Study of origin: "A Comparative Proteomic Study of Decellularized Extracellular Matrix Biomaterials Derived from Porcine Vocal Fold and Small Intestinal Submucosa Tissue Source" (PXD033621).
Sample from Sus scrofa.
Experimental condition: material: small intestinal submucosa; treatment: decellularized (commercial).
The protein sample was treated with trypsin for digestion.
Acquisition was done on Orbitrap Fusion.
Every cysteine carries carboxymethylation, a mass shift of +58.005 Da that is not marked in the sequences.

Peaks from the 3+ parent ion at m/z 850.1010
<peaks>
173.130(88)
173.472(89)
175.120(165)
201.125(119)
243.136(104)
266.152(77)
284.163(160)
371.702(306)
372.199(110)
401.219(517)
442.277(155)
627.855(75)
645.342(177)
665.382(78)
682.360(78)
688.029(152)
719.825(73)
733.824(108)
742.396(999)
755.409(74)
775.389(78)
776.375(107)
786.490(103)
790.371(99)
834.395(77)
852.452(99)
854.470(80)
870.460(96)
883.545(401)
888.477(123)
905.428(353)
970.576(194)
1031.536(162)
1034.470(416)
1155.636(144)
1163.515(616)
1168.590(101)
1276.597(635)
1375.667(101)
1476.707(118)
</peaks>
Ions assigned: [(175.120, "y1 +R"), (401.219, "y3 +PE"), (645.342, "y5 +PF"), (742.396, "y6 +P"), (371.702, "y6 2+"), (905.428, "y7 +M[+31.9898]"), (1034.470, "y8 +E"), (1163.515, "y9 +E"), (1276.597, "y10 +L"), (1375.667, "y11 +V"), (1476.707, "y12 +T"), (201.125, "b2 +LS"), (775.389, "b8"), (888.477, "b9 +I"), (284.163, "b3-H2O"), (870.460, "b9-H2O"), (1155.636, "b12-H2O"), (173.130, "a2"), (243.136, "int. LE")]
Interpretation: LSTVASTDILATVLEEM[+31.9898]PPFPER
ID confidence: 90%
Mods: dioxidation on M17; Chemical formula: C112H182N26O39S; Precursor error: +1.3 ppm; Share of listed intensity explained: 68%